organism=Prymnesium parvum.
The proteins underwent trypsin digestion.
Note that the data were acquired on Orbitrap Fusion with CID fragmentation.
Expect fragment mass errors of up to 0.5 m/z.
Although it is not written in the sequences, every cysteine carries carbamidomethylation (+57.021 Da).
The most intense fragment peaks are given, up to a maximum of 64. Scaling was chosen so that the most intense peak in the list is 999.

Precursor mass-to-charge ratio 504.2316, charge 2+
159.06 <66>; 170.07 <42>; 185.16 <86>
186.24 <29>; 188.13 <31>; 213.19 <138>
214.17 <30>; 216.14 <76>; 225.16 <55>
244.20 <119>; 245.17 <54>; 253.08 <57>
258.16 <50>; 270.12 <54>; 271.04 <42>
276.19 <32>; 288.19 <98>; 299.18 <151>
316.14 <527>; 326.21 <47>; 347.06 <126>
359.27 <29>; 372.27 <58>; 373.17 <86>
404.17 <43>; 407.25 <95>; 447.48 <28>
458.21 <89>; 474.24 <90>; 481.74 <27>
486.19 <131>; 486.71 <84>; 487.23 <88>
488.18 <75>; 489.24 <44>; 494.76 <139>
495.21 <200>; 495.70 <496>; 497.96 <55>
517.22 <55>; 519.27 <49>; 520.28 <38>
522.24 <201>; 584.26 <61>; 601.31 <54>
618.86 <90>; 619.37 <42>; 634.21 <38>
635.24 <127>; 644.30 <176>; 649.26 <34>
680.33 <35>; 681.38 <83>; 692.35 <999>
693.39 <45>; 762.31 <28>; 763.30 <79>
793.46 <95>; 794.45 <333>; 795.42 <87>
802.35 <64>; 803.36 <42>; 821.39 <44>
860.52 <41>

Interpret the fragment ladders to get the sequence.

Neutral mass 1006.449 Da (precursor m/z 504.2316, 2+).

The y series is read from the C-terminus and starts from water plus a proton (19.018):
y2 276.19: +257.17 = a mass that would fit A + W, or C(+57.02) + P, or E + K/Q, or R + T
y3 407.25: +131.06 = M
y4 522.24: +114.99 = D
y5 635.24: +113.00 = L/I
y6 692.35: +57.11 = G
y7 821.39: +129.04 = E
Final y -> MH+: 186.07 = W

b series | from N-terminus | start H+ (1.007):
b2 316.14: +315.13 = a mass that would fit E + W
b3 373.17: +57.03 = G
b4 486.19: +113.02 = L/I
b5 601.31: +115.12 = D
Remaining mass between the last b ion and MH+ - H2O: 388.14 = a gap (residues unknown)

These steps get as far as WEGLDM[257.17], leaving the gaps open. L stands for leucine or isoleucine, which have the same mass.

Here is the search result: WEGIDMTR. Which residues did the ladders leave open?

Gap 257.17 -> TR (257.149)
The peptide's calculated mass is 1006.454 Da.

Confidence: 0.99
Annotation:
- 258.16: y2-H2O
- 276.19: y2
- 288.19: a2
- 316.14: b2
- 373.17: b3
- 407.25: y3
- 458.21: a4
- 486.19: b4
- 495.70: parent-H2O(2+)
- 522.24: y4
- 601.31: b5
- 635.24: y5
- 692.35: y6
- 693.39: y6 M+1
- 821.39: y7